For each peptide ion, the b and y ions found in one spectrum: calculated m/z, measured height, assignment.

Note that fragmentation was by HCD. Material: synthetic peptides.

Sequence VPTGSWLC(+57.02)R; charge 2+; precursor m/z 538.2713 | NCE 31
175.119:54 [y1] / 197.128:24 [b2] / 298.176:7 [b3] / 317.660:2 [y4^2] / 335.150:6 [y2] / 355.198:3 [b4] / 361.176:3 [y5^2] / 389.687:1 [y6^2]
440.211:9 [y7^2] / 442.230:1 [b5] / 448.234:11 [y3] / 488.737:100 [y8^2] / 628.309:1 [b6] / 634.313:15 [y4] / 721.345:13 [y5] / 741.393:1 [b7]
778.366:61 [y6] / 879.414:74 [y7] / 901.424:1 [b8] / 976.467:22 [y8]

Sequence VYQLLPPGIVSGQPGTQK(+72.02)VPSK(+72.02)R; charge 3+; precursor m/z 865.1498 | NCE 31
175.119:61 [y1] / 263.139:12 [b2] / 280.164:9 [y4^2] / 375.235:11 [y2] / 391.198:51 [b3] / 462.267:11 [y3] / 504.282:50 [b4] / 544.309:4 [y8^2]
559.320:100 [y4] / 617.366:15 [b5] / 621.346:19 [y10^2] / 658.388:28 [y5] / 714.419:2 [b6] / 858.504:7 [y6] / 940.515:6 [y17^2] / 981.577:2 [b9]
986.563:11 [y7] / 989.042:81 [y18^2] / 1045.584:1 [y19^2] / 1087.611:3 [y8] / 1144.632:7 [y9] / 1241.685:30 [y10] / 1352.757:1 [b13] / 1369.743:4 [y11]
1513.797:8 [y13] / 1612.865:2 [y14] / 1782.971:2 [y16]

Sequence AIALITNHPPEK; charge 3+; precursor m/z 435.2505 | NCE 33
147.113:24 [y1] / 185.128:53 [b2] / 256.166:7 [b3] / 276.155:3 [y2] / 361.185:4 [y6^2] / 373.208:13 [y3] / 411.709:7 [y7^2] / 468.251:8 [y8^2]
470.261:100 [y4] / 524.793:4 [y9^2] / 579.319:3 [b11^2] / 607.320:10 [y5] / 721.363:8 [y6] / 822.410:35 [y7] / 935.495:20 [y8]

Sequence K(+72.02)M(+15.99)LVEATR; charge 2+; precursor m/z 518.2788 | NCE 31
175.119:98 [y1] / 276.167:12 [y2] / 344.703:3 [y6^2] / 347.204:13 [y3] / 348.159:45 [b2] / 418.221:9 [y7^2] / 461.243:17 [b3] / 476.246:100 [y4]
560.311:5 [b4] / 575.315:78 [y5] / 688.399:92 [y6] / 835.434:20 [y7]

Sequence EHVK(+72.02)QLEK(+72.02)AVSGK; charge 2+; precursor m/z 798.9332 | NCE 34
147.113:17 [y1] / 204.134:30 [y2] / 267.109:100 [b2] / 291.166:75 [y3] / 366.177:52 [b3] / 390.235:17 [y4] / 461.272:19 [y5] / 566.293:13 [b4]
568.801:6 [b8^2] / 616.348:3 [y10^2] / 661.388:20 [y6] / 694.352:9 [b5] / 734.412:10 [y12^2] / 790.430:32 [y7] / 807.436:13 [b6] / 903.515:19 [y8]
936.479:16 [b7] / 1031.573:22 [y9] / 1136.595:14 [b8] / 1207.632:15 [b9] / 1231.689:41 [y10] / 1306.700:5 [b10] / 1330.758:28 [y11]

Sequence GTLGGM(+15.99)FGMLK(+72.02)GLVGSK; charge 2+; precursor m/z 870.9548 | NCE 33
147.113:100 [y1] / 159.076:58 [b2] / 234.145:15 [y2] / 291.166:50 [y3] / 329.182:23 [b4] / 386.203:42 [b5] / 390.235:62 [y4] / 560.340:25 [y6]
680.307:35 [b7] / 760.456:15 [y7]

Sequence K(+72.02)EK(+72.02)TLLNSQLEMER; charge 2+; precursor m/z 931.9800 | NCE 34
175.119:100 [y1] / 304.162:13 [y2] / 330.166:45 [b2] / 530.282:27 [b3] / 892.419:16 [y7] / 1006.462:40 [y8] / 1119.546:56 [y9] / 1232.630:35 [y10]
1333.678:39 [y11] / 1533.794:29 [y12]

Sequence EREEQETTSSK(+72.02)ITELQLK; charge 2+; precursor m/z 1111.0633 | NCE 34
147.113:66 [y1] / 260.197:100 [y2] / 286.151:17 [b2] / 388.255:52 [y3] / 501.340:97 [y4] / 544.236:36 [b4] / 630.382:20 [y5] / 672.295:29 [b5]
689.310:23 [b11^2] / 731.430:58 [y6] / 745.852:19 [b12^2] / 796.376:45 [b13^2] / 801.337:51 [b6] / 844.514:17 [y7] / 860.897:22 [b14^2] / 902.385:33 [b7]
1003.433:30 [b8] / 1046.542:15 [y17^2] / 1090.465:32 [b9] / 1177.497:81 [b10] / 1377.613:100 [b11] / 1490.697:76 [b12] / 1591.745:24 [b13] / 1720.787:69 [b14]
1833.871:41 [b15] / 1961.930:26 [b16]

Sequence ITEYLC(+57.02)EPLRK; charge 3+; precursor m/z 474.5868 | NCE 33
147.113:10 [y1] / 215.139:14 [b2] / 257.179:5 [y4^2] / 303.214:6 [y2] / 401.716:14 [y6^2] / 416.298:4 [y3] / 458.258:14 [y7^2] / 507.245:4 [b4]
513.351:78 [y4] / 539.789:17 [y8^2] / 604.311:7 [y9^2] / 642.393:36 [y5] / 654.834:8 [y10^2] / 802.424:100 [y6] / 915.508:48 [y7] / 1078.571:31 [y8]

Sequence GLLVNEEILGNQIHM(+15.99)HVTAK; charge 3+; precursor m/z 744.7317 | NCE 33
147.113:37 [y1] / 171.113:78 [b2] / 218.150:14 [y2] / 284.197:100 [b3] / 319.198:49 [y3] / 418.266:9 [y4] / 555.325:11 [y5] / 682.859:17 [y12^2]
702.360:18 [y6] / 739.401:12 [y13^2] / 839.419:75 [y7] / 839.435:75 [b15^2] / 925.465:13 [y16^2] / 952.503:95 [y8] / 1043.541:10 [b19^2] / 1194.605:10 [y10]
1251.626:28 [y11] / 1364.710:12 [y12]

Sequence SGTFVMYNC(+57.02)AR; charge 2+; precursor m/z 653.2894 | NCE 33
145.061:7 [b2] / 175.119:100 [y1] / 246.108:10 [b3] / 520.230:15 [y4] / 683.293:42 [y5] / 814.333:77 [y6] / 913.402:46 [y7] / 1060.470:13 [y8]

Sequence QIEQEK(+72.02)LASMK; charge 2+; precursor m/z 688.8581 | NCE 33
147.113:46 [y1] / 242.150:38 [b2] / 278.153:26 [y2] / 365.185:70 [y3] / 371.193:11 [b3] / 436.222:65 [y4] / 549.307:46 [y5] / 628.294:4 [b5]
749.423:47 [y6] / 878.465:48 [y7] / 1006.524:51 [y8] / 1135.566:100 [y9] / 1248.650:8 [y10]

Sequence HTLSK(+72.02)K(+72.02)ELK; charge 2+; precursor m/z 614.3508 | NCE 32
147.113:48 [y1] / 239.114:100 [b2] / 260.197:55 [y2] / 295.181:1 [y4^2] / 352.198:7 [b3] / 389.239:9 [y3] / 420.235:6 [b6^2] / 439.230:3 [b4]
484.756:7 [b7^2] / 495.298:1 [y7^2] / 589.356:16 [y4] / 639.346:9 [b5] / 789.472:7 [y5] / 839.462:12 [b6] / 876.504:34 [y6] / 968.505:21 [b7]
989.588:73 [y7] / 1081.589:12 [b8] / 1090.635:58 [y8]

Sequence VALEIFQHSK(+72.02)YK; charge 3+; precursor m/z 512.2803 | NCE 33
147.113:45 [y1] / 171.113:81 [b2] / 284.197:7 [b3] / 310.176:34 [y2] / 367.695:12 [y5^2] / 431.725:11 [y6^2] / 505.259:40 [y7^2] / 510.292:18 [y3]
561.801:55 [y8^2] / 597.324:58 [y4] / 626.322:38 [y9^2] / 682.864:47 [y10^2] / 718.383:32 [y11^2] / 734.383:99 [y5] / 862.442:49 [y6] / 1009.510:100 [y7]
1122.594:36 [y8] / 1251.637:23 [y9]